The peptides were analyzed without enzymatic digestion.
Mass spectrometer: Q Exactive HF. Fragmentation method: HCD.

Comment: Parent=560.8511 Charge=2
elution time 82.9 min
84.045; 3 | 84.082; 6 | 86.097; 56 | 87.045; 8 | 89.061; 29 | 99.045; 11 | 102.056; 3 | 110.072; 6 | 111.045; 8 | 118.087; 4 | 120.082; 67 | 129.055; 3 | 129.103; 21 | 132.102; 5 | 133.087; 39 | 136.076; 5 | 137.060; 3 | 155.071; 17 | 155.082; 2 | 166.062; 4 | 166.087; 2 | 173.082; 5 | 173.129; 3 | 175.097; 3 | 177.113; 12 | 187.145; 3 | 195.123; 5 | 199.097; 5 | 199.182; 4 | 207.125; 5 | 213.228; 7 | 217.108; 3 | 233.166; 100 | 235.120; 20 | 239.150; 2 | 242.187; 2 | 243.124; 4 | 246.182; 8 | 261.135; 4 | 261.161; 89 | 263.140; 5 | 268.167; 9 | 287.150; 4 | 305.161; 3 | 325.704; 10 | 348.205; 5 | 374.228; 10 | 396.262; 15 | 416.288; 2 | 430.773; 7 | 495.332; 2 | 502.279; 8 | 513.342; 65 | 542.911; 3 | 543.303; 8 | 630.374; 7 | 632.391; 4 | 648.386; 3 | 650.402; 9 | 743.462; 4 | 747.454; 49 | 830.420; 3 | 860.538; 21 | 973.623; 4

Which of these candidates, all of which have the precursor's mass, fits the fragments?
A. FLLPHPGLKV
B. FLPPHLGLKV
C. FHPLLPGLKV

FLLPHPGLKV (A). Matched b and y ion counts: 12 for A, 7 for B and 5 for C.

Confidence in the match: 99%
Explained peaks:
233.166,a2
261.161,b2
120.082,imm. F
513.342,y5
86.097,imm. L/I
747.454,y7
860.538,y8
235.120,internal PH
396.262,internal PGLK
325.704,y6^2+
374.228,y7^2+
650.402,y6
268.167,internal PGL
246.182,y2
502.279,internal PHPGL
430.773,y8^2+
630.374,internal PHPGLK
110.072,imm. H
84.082,imm. K-NH3
207.125,internal PH-CO
348.205,internal LPH
118.087,y1
973.623,y9
242.187,internal LK
155.082,internal PG
416.288,y4